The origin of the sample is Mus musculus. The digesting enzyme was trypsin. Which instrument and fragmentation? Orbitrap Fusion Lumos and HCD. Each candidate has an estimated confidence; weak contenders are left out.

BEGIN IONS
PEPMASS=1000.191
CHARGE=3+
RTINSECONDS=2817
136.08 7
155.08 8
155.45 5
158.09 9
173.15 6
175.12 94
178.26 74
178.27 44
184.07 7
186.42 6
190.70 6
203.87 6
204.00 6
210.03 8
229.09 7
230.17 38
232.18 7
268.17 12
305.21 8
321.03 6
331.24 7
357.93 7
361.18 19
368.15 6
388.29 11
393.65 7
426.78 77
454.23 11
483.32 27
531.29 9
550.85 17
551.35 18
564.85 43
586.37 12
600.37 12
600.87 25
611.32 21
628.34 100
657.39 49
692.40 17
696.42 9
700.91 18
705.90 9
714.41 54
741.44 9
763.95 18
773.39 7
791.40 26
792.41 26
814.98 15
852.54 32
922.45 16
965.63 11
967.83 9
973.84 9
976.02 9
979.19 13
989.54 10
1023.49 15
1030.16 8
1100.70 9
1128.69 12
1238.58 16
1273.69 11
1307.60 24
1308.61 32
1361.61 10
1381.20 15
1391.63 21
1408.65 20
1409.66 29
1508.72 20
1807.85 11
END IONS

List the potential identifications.
1) (+304.21)-K(+304.21)DLYANNVM(+15.99)SGGTTMYPGIADR: fairly confident

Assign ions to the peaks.
- 136.08: imm. Y
- 155.08: internal PG
- 158.09: y1-NH3
- 175.12: y1
- 229.09: internal NN
- 268.17: internal PGI
- 305.21: cleaved tag
- 361.18: y3
- 426.78: b2²⁺
- 454.23: internal PGIAD
- 483.32: b3²⁺
- 531.29: y5
- 564.85: b4²⁺
- 600.37: b5²⁺
- 611.32: y6-NH3
- 628.34: y6
- 657.39: b6²⁺
- 705.90: b7-NH3²⁺
- 714.41: b7²⁺
- 763.95: b8²⁺
- 791.40: y7
- 792.41: y7 isotope
- 852.54: b2
- 922.45: y8
- 965.63: b3
- 1023.49: y9
- 1100.70: a4
- 1128.69: b4
- 1238.58: y12
- 1307.60: y13-H2O
- 1308.61: y13-H2O isotope
- 1408.65: y14-CH4SO

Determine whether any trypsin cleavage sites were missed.
Missed cleavage count: 1; located after K1.